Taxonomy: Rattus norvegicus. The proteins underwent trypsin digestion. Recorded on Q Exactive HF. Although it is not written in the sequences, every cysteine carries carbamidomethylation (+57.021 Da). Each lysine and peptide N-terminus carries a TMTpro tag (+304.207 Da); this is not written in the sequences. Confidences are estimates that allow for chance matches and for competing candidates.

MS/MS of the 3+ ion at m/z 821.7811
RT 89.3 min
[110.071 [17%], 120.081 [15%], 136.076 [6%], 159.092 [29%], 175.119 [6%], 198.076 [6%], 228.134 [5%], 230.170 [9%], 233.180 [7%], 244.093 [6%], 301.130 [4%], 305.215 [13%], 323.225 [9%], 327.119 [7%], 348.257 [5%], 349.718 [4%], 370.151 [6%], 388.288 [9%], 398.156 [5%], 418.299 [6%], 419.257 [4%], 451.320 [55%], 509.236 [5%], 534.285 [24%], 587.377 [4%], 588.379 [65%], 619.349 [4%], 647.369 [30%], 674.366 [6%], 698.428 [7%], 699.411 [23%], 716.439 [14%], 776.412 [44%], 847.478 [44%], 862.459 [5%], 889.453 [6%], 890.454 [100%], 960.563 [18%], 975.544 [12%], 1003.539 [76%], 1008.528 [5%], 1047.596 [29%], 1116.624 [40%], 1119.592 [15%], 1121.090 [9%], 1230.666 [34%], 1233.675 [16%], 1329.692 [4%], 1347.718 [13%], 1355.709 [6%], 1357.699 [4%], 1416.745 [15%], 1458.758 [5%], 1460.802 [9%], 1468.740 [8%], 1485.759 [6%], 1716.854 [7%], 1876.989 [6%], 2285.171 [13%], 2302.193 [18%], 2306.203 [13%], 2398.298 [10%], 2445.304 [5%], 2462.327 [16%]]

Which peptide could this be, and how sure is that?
{"NDIENILNWSIMQHK": "confident, 99%"}

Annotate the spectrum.
110.071: immonium H, 159.092: immonium W, 228.134: internal NI, 244.093: internal EN, 301.130: internal NW, 305.215: intact tag, 419.257: b1+, 451.320: y1+, 534.285: b2+, 588.379: y2+, 647.369: b3+, 674.366: y8++, 698.428: y3-H2O+, 699.411: y3-NH3+, 716.439: y3+, 776.412: b4+, 847.478: y4+, 862.459: a5+, 890.454: b5+, 960.563: y5+, 975.544: a6+, 1003.539: b6+, 1047.596: y6+, 1116.624: b7+, 1230.666: b8+, 1233.675: y7+, 1347.718: y8+, 1416.745: b9+, 1460.802: y9+, 1485.759: b10-H2O+

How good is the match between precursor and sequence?
The mass error is -0.9 ppm, as the calculated m/z is 821.7818.

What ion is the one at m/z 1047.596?
For m/z 1047.596, the assignment is y6+: the last 6 residues (SIMQHK), charge 1+.

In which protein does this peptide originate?
Cytoplasmic aconitate hydratase (Aco1, Q63270), residues 58 to 72.

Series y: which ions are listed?
y1, y2, y3, y4, y5, y6, y7, y8 and y9.